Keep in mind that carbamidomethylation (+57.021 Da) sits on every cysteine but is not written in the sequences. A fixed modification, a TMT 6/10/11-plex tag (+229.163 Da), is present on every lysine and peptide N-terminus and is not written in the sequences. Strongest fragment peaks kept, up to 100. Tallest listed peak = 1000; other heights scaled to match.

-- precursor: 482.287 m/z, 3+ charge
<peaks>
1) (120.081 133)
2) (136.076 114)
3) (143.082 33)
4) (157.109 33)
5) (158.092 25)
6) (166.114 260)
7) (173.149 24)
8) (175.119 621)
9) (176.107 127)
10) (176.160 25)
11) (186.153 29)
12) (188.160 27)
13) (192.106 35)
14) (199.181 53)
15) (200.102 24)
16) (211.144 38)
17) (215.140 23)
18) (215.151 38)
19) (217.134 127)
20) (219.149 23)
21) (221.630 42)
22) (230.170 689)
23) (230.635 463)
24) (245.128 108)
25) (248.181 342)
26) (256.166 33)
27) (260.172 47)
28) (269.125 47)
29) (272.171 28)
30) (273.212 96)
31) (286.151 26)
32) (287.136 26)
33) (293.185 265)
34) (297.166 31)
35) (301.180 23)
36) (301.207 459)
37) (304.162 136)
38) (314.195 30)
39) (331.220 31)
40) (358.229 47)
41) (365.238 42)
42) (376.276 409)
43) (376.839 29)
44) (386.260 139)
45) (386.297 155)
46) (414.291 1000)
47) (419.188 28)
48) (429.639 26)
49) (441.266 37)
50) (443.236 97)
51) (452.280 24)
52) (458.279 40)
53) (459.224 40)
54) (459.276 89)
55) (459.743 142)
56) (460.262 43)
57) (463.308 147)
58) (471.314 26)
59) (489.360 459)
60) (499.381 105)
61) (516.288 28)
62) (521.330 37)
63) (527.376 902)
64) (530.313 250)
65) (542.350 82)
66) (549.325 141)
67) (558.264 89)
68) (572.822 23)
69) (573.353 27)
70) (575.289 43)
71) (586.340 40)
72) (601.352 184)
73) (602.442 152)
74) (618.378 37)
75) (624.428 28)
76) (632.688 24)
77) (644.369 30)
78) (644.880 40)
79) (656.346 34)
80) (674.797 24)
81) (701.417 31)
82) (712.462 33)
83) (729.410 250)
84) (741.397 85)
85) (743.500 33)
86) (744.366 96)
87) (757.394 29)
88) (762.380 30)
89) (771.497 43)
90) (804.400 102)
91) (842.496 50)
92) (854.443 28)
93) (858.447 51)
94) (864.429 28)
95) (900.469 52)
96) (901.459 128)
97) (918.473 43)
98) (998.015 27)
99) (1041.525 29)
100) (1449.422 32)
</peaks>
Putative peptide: ALLPFVDERR
Conf.: 0.99
Also possible: n/a
Modified residues: only the fixed ones
Molecular formula: C63[13C]4H110N17[15N]O17
Matched intensity: 57%
Cleavages seen: 9 of 9
Protein's organism: Homo sapiens
Specificity: one end was not made by the enzyme
What each peak is:
* 120.081 = F immonium
* 157.109 = y1-H2O
* 158.092 = y1-NH3
* 166.114 = y2++
* 175.119 = y1
* 211.144 = int(LP)
* 217.134 = int(PF-CO)
* 221.630 = y3-H2O++
* 230.170 = whole tag
* 230.635 = y3++
* 245.128 = int(PF)
* 273.212 = a1
* 286.151 = int(ER)
* 301.207 = b1
* 314.195 = y2-NH3
* 331.220 = y2
* 386.297 = a2
* 414.291 = b2
* 443.236 = y3-NH3
* 459.224 = int(PFVD)
* 459.743 = y7++
* 460.262 = y3
* 499.381 = a3
* 516.288 = y8++
* 527.376 = b3
* 558.264 = y4-NH3
* 572.822 = y9++
* 575.289 = y4
* 624.428 = b4
* 656.346 = y5-H2O
* 743.500 = a5
* 744.366 = int(PFVDER)
* 771.497 = b5
* 804.400 = y6-NH3
* 900.469 = y7-H2O
* 901.459 = y7-NH3
* 918.473 = y7

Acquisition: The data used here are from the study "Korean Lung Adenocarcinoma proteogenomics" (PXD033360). The sample derives from Homo sapiens. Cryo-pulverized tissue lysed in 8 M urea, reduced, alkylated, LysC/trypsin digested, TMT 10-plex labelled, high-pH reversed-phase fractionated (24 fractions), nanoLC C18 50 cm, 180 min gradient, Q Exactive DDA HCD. Sample conditions: material: lung tissue; clinical group: never-smoker lung adenocarcinoma without EGFR or ALK alteration; extract: tryptic peptides, high-pH reversed-phase fraction, global proteome; fraction: 18. enzyme=trypsin. The spectra come from Q Exactive, and fragmentation was by HCD.